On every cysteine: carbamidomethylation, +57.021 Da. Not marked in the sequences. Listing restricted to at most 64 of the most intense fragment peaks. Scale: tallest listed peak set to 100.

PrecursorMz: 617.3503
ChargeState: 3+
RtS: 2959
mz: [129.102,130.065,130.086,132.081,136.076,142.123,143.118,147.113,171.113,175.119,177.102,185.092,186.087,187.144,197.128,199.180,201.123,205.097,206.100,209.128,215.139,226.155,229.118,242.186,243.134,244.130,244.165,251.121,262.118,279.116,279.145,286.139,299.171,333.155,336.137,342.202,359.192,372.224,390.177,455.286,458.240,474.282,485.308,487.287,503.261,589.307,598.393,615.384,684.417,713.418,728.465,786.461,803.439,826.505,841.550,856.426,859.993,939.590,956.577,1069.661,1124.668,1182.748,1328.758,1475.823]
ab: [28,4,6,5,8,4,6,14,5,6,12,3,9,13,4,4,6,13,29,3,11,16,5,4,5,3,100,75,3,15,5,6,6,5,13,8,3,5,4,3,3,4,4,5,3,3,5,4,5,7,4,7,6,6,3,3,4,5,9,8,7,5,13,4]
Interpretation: MFGFGQLIDILKKDPK
Certainty: very strong
Competing matches: none
Molecular formula: C87H140N20O22S
Theoretical neutral mass: 1849.0172 Da
Precursor mass error: +6.4 ppm
Intensity explained: 69%
Bonds covered: 14 of 15
Taxon: Roseburia intestinalis
Fragment annotation: 147.113 is y1 | 244.165 is y2 | 359.192 is y3 | 487.287 is y4 | 615.384 is y5 | 728.465 is y6 | 841.550 is y7 | 956.577 is y8 | 1069.661 is y9 | 1182.748 is y10 | 684.417 is y12^2+ | 786.461 is y14^2+ | 859.993 is y15^2+ | 279.116 is b2 | 336.137 is b3 | 129.102 is y1-H2O | 130.086 is y1-NH3 | 226.155 is y2-H2O | 251.121 is a2 | 177.102 is int(FG-CO) | 186.087 is int(GQ) | 201.123 is int(ID-CO) | 205.097 is int(FG) | 229.118 is int(ID) | 242.186 is int(LK) | 244.130 is int(KD) | 262.118 is int(GFG) | 299.171 is int(GQL) | 333.155 is int(FGQ) | 342.202 is int(LID) | 372.224 is int(KKD) | 390.177 is int(GFGQ) | 455.286 is int(LIDI) | 485.308 is int(LKKD)

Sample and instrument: The sample analysed here came from Roseburia intestinalis L1-82. Mid-exponential cultures; bead-beating lysis, TCA precipitation, SDS-PAGE cut into five slices, in-gel tryptic digestion, C18 ZipTip desalting; nanoLC-MS/MS on Q Exactive; MaxQuant label-free quantification. Sample details: strain: L1-82; genome: PRJNA30005; medium: YCFA with 0.5% glucose; time: mid-exponential phase. Proteolysis: trypsin. The fragmentation method was HCD, and the measurements were made on Q Exactive.